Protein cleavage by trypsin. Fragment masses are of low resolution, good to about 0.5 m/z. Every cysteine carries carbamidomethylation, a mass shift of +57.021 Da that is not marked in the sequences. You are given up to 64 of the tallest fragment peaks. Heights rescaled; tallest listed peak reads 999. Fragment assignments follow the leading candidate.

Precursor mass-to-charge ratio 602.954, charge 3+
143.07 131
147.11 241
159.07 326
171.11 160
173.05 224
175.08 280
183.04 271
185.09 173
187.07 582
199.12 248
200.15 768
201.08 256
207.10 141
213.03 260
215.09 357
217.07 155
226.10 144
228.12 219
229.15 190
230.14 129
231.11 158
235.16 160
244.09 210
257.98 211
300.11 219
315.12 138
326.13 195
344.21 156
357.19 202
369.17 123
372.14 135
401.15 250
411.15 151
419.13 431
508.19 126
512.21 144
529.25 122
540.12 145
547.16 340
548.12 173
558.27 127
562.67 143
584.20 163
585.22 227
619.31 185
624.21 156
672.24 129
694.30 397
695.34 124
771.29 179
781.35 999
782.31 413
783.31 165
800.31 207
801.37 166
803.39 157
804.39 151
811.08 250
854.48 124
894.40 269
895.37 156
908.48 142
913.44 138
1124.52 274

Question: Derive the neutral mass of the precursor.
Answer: Take the m/z, subtract 1.00728, multiply what remains by 3, and you get 1805.840 Da.

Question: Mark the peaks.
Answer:
  175.08 y1
  200.15 a3
  228.12 b3
  357.19 b4
  401.15 y3-H2O or b8++
  419.13 y3
  529.25 y4-H2O
  547.16 y4
  694.30 y5
  695.34 y5 iso1
  781.35 y6
  782.31 y6 iso1
  800.31 b8
  894.40 y7
  895.37 y7 iso1
  913.44 b9

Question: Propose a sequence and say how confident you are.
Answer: AGVEEQEGLLSFQEDR
Confidence in the match: 99%